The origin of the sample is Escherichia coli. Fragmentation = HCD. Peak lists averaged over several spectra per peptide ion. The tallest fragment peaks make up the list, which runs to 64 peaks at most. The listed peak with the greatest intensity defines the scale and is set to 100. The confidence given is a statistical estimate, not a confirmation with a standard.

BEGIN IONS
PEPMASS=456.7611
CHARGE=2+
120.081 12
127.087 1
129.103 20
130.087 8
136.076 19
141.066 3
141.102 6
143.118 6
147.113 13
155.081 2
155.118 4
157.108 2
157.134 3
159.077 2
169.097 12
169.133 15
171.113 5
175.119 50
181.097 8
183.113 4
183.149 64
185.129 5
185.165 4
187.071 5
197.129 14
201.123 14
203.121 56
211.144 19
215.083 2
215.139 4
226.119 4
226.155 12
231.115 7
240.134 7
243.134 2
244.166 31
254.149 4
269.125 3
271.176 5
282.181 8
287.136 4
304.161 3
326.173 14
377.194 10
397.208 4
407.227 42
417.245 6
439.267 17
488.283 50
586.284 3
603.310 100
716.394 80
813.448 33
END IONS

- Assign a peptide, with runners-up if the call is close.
  VPLDALER, 99%

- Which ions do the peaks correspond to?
  - y1-18, 157.108
- int(AL-28), 157.134
- int(DA-28), 159.077
- a2, 169.133
- y1, 175.119
- int(PL-28), 183.149
- int(AL), 185.129
- int(DA), 187.071
- b2, 197.129
- int(PL), 211.144
- int(LE-28), 215.139
- int(LE), 243.134
- y2-17, 287.136
- y2, 304.161
- int(PLD), 326.173
- int(PLDA), 397.208
- y7^2, 407.227
- y3, 417.245
- y4, 488.283
- y5-17, 586.284
- y5, 603.310
- y6, 716.394
- y7, 813.448

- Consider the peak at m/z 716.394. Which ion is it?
  At m/z 716.394: y6, corresponding to the last 6 residues (LDALER), charge 1+.

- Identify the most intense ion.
  Ion: y5. m/z: 603.310. Corresponds to the last 5 residues (DALER), charge 1+.

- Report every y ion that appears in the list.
  y1, y2, y3, y4, y5, y6 and y7.

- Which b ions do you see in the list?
  b2.